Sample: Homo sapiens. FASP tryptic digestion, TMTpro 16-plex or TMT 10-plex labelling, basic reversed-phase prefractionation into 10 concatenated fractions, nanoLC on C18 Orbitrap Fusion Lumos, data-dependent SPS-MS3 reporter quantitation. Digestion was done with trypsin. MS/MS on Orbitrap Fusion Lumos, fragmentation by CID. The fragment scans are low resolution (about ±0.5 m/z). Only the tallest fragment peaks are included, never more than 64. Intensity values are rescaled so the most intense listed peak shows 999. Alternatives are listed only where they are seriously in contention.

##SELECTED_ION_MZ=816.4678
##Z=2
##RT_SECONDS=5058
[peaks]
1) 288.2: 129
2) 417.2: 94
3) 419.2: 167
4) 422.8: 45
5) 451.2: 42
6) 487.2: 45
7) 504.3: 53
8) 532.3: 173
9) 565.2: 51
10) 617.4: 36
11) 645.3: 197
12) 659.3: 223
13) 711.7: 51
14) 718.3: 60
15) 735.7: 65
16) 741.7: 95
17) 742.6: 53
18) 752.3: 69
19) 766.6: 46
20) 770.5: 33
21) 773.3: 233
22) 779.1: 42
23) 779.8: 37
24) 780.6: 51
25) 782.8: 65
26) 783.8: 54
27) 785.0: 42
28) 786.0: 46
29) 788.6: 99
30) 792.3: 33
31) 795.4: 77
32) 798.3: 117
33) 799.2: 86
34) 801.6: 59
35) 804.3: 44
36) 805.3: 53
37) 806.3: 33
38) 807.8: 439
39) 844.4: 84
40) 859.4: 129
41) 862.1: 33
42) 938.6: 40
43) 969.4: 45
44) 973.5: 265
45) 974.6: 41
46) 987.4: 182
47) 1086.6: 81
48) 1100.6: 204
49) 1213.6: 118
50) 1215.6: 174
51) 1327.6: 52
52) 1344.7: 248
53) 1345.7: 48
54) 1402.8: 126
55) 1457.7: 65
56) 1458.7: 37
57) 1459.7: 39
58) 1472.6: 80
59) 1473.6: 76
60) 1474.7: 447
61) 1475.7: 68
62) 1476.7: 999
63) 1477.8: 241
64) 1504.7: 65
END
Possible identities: {"[TMTpro]-NLLQAEIEELR": "tentative, 50%", "[TMTpro]-NLLQAELEELR": "tentative, 50%"}
Measured neutral mass: 1630.921 Da
Assignments, assuming the first: {"precursor-H2O(2+)": 807.8, "b(6)": 973.5, "b(9)": 1344.7, "b(4)": 773.3, "y(5)": 659.3, "y(9)": 1100.6, "b(3)": 645.3, "y(8)": 987.4, "b(8)": 1215.6, "b(2)": 532.3, "b(1)": 419.2, "y(7)": 859.4, "y(2)": 288.2, "y(10)": 1213.6, "y(3)": 417.2, "b(5)": 844.4, "b(7)": 1086.6, "b(10)": 1457.7, "a(2)": 504.3, "b(9)-NH3": 1327.6, "b(9)+i": 1345.7, "y(8)-H2O": 969.4, "b(6)+i": 974.6, "b(10)+i": 1458.7, "a(3)": 617.4}